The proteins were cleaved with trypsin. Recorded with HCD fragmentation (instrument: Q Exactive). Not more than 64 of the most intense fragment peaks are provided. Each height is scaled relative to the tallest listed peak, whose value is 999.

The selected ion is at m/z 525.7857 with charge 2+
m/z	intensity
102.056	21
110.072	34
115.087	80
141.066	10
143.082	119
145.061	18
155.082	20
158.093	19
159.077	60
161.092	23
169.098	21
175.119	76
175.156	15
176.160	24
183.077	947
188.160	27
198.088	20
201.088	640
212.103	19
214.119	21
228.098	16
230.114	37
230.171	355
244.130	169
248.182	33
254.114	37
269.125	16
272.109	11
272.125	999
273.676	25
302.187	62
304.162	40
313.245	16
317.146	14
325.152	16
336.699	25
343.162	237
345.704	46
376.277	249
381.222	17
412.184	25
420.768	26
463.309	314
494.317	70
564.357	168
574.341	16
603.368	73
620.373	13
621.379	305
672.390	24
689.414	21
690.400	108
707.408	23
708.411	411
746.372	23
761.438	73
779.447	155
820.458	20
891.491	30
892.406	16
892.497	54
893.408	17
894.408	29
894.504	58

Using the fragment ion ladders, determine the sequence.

Taking the precursor at m/z 525.7857 with its charge of 2+, we get a neutral mass of 1049.557 Da.

y series (read from the C-terminus; start 19.018, water plus a proton):
y1 376.277: +357.259 = K(+229.16)
y2 463.309: +87.032 = S
y3 564.357: +101.048 = T
y4 621.379: +57.022 = G
y5 708.411: +87.032 = S
y6 779.447: +71.036 = A
MH+ minus the last y ion: 271.12 = tentatively D + R, order unknown

b ions read from the N-terminal end; the starting point is a proton (1.007):
b2 201.088: +200.081 = tentatively A + E, order unknown
b3 272.125: +71.037 = A
b4 343.162: +71.037 = A

Putting the steps together: <200.081>AASGTSK(tmt). This is not a full sequence.

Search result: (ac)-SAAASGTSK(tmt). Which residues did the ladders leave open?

The gap of 200.081 is (ac)-SA, calculated 200.080.
Total: 1049.556 Da calculated, 1049.557 Da from the precursor.

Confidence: 99%
Identified fragments:
mz,ion
102.056,a1
115.087,int(AA-CO)
141.066,int(AS-H2O)
143.082,int(AA)
145.061,int(SG)
159.077,int(AS)
183.077,b2-H2O
201.088,b2
212.103,int(AAS-H2O)
214.119,int(AAA)
230.114,int(AAS)
230.171,whole tag
244.130,a3
254.114,b3-H2O
272.125,b3
302.187,y4-H2O 2+
317.146,int(ASGT)
325.152,b4-H2O
343.162,b4
345.704,y5-H2O 2+
376.277,y1
381.222,y6-H2O 2+
412.184,b5-H2O
463.309,y2
564.357,y3
603.368,y4-H2O
621.379,y4
690.400,y5-H2O
708.411,y5
761.438,y6-H2O
779.447,y6